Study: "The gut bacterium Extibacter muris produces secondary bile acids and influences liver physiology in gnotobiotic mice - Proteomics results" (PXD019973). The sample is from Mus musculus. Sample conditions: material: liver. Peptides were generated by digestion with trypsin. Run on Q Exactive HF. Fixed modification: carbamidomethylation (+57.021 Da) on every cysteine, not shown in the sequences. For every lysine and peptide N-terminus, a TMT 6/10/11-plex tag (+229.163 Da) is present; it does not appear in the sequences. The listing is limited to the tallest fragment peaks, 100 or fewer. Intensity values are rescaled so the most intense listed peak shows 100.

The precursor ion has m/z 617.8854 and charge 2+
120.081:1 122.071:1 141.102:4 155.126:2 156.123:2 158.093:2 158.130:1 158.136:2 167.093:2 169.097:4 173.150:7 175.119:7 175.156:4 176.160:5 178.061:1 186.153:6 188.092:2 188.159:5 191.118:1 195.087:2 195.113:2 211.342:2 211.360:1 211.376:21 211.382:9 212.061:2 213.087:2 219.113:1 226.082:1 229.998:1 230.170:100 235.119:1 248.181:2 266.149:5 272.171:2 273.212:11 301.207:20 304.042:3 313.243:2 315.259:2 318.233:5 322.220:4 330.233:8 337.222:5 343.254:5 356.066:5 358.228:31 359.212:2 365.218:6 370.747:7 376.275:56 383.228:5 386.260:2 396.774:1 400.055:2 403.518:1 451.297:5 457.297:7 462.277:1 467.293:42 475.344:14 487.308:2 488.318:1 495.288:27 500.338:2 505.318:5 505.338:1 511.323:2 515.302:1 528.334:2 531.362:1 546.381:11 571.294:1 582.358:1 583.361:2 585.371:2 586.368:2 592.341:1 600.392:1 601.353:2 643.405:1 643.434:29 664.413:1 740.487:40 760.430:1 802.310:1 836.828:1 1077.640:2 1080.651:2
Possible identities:
* AGHPPAVK, very high
Theoretical neutral mass: 1233.7599 Da; Intensity explained: 70%; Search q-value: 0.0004; Protein: Death-associated protein 1 (Dap, Q91XC8); Residues: 13-20; Species: Mus musculus; Measured neutral mass: 1233.756 Da
What each peak is: 141.102 int. PA-CO | 167.093 int. GH-CO | 169.097 int. PA | 195.087 int. GH | 195.113 int. PP | 230.170 intact tag | 235.119 int. HP | 266.149 int. PPA | 273.212 a1+ | 301.207 b1+ | 322.220 y4++ | 330.233 a2+ | 358.228 b2+ | 365.218 int. PPAV | 370.747 y5++ | 376.275 y1+ | 467.293 a3+ | 475.344 y2+ | 495.288 b3+ | 546.381 y3+ | 592.341 b4+ | 643.434 y4+ | 740.487 y5+ | 760.430 b6+